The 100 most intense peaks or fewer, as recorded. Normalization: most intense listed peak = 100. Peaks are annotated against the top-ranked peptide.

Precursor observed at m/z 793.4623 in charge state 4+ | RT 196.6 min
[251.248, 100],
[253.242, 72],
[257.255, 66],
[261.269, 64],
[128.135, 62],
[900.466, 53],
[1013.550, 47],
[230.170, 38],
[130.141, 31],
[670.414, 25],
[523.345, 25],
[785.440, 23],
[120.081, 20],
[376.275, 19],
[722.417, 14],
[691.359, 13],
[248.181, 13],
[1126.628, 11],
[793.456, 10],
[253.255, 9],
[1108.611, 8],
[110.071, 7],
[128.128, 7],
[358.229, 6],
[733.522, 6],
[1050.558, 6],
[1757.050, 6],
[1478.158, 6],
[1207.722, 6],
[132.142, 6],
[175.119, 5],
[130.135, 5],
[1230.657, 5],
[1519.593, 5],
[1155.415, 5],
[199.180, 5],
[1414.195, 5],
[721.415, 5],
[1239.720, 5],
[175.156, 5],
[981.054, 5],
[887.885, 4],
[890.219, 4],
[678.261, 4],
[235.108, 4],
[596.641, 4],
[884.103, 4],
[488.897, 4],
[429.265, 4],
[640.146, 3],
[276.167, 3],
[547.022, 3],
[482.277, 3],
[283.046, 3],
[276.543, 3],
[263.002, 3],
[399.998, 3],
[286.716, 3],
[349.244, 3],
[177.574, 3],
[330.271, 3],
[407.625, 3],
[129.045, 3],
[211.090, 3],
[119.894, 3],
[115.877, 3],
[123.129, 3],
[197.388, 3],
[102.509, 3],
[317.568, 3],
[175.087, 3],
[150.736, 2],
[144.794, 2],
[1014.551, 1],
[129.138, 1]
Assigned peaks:
F immonium	120.081
reporter ion	128.128
reporter ion	128.135
reporter ion	129.138
reporter ion	130.135
reporter ion	130.141
cleaved tag	230.170
b1	358.229
y1	376.275
b2	429.265
y2	523.345
y3	670.414
b4	691.359
y4	785.440
y5	900.466
y6	1013.550
y6 isotope	1014.551
y7	1126.628
y8	1239.720
ID: (+229.16)-QAFDK(+229.16)K(+229.16)PDLSNLLLDDFFK(+229.16) [99%]
Modifications: a TMT 6/10/11-plex tag on the N-terminus, a TMT 6/10/11-plex tag on K5, a TMT 6/10/11-plex tag on K6 and a TMT 6/10/11-plex tag on K19
Molecular formula: C137[13C]16H240N28[15N]4O39
Monoisotopic mass: 3169.8199 Da
Precursor mass error: +0.1 ppm
Intensity explained: 42%
Protein match: 6-phosphogluconate dehydrogenase, decarboxylating (MGAL_10B021916, A0A8B6H4C2)
Protein positions: 424-442
Organism: Mytilus galloprovincialis

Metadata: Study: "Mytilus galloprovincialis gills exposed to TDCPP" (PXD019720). This sample is of Mytilus galloprovincialis origin. The sample: run type: fraction series; material: gills; mixed conditions: control, solvent control (acetone) and TDCPP 10 µg/L at 7 and 28 days; extract: high pH reversed-phase peptide fraction; fraction: fraction 7. Proteolysis: trypsin. Source instrument: LTQ Orbitrap Elite.